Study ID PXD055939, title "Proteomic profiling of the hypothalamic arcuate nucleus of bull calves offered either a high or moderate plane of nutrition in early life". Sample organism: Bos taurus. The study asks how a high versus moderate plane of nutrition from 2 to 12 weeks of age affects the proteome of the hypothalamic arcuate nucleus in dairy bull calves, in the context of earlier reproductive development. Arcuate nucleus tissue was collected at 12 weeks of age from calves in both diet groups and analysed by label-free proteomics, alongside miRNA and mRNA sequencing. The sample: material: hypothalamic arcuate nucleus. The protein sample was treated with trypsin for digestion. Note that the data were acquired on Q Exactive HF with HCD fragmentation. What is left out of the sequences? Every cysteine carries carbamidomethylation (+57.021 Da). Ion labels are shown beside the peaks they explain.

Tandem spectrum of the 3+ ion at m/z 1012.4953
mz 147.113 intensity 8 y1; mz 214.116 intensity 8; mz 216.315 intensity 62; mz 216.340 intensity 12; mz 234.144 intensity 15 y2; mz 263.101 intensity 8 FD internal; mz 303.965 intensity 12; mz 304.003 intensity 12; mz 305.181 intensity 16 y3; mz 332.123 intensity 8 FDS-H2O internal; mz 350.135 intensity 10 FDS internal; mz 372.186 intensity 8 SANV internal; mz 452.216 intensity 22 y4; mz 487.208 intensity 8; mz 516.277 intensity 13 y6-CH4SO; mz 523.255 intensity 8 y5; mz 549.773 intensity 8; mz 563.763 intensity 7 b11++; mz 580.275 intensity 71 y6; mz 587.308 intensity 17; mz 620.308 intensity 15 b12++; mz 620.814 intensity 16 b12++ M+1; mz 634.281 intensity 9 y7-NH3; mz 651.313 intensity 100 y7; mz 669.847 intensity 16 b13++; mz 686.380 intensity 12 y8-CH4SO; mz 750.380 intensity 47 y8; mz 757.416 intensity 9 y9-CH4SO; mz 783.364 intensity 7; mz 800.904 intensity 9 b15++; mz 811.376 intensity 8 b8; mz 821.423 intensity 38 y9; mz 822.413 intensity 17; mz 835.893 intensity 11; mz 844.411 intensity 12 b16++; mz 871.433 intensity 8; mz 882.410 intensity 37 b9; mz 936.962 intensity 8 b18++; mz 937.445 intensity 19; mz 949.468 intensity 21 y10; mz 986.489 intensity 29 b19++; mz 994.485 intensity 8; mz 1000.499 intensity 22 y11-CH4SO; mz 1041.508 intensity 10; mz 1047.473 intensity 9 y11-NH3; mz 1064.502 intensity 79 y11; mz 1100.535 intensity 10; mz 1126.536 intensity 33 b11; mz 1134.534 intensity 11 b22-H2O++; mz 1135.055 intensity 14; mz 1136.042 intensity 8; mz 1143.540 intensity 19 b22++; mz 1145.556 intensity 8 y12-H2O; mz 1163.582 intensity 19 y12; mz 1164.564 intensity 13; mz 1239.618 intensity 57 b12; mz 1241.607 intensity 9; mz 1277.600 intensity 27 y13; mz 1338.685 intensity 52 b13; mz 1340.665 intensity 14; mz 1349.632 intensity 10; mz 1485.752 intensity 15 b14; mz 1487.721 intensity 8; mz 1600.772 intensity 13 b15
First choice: VSMELGGHAPFIVFDSANVDQAVAGAM[+15.9949]ASK, probability 99%
Modified residues: oxidation on M27
Explained intensity: 75%
Protein match: Succinate-semialdehyde dehydrogenase (ALDH5A1, A0AAA9TXM1)
Protein's organism: Bos taurus
Measured neutral mass: 3034.464 Da
Stretches of unproven order: V1-H8, P10-F11